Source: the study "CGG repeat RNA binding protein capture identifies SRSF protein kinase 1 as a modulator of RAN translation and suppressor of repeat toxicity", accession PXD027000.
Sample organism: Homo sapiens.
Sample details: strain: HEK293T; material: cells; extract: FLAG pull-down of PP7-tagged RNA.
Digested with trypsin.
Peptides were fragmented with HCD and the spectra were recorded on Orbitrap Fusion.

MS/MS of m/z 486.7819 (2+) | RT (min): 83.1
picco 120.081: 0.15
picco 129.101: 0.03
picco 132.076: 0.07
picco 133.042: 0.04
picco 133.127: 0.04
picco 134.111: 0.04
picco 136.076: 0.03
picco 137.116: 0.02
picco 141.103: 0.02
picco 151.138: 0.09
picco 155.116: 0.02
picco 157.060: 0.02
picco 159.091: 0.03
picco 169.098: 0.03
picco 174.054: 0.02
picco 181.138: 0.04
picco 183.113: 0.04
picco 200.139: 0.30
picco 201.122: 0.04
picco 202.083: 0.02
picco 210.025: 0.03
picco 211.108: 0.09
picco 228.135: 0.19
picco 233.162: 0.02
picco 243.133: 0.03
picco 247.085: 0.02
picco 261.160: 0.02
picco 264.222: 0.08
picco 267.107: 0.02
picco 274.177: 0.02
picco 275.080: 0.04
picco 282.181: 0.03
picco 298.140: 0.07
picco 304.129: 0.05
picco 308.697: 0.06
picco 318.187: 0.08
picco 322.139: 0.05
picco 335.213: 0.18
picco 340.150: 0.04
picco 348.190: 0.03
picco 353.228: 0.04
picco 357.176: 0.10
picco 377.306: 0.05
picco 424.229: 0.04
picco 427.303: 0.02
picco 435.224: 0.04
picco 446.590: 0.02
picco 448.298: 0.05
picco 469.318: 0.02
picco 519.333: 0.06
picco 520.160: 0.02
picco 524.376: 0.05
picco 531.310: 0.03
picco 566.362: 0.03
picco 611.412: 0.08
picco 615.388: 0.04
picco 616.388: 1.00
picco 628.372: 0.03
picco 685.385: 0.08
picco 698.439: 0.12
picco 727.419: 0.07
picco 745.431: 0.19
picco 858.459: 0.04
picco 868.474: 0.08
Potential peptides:
  NLEPALPGR(+6) [firm, 99%]
Elemental formula: C36[13C]6H71N13O13
Monoisotopic mass: 971.5496 Da
Source protein: Mortality factor 4-like protein 2 (MORF4L2, Q15014)
Neutral mass: 971.549 Da
Stretches of unproven order: N1-L2, P7-G8
Peak labels:
y6 616.388
a2 200.139
y7 745.431
b2 228.135
y3 335.213
b3 357.176
b2-17 211.108
y3-17 318.187
int. EPA 298.140
y7-18 727.419
y6^2 308.697
y5 519.333
y4 448.298
b3-17 340.150
y1 181.138
int. LE 243.133
int. PAL 282.181
int. PA 169.098
int. PA-28 141.103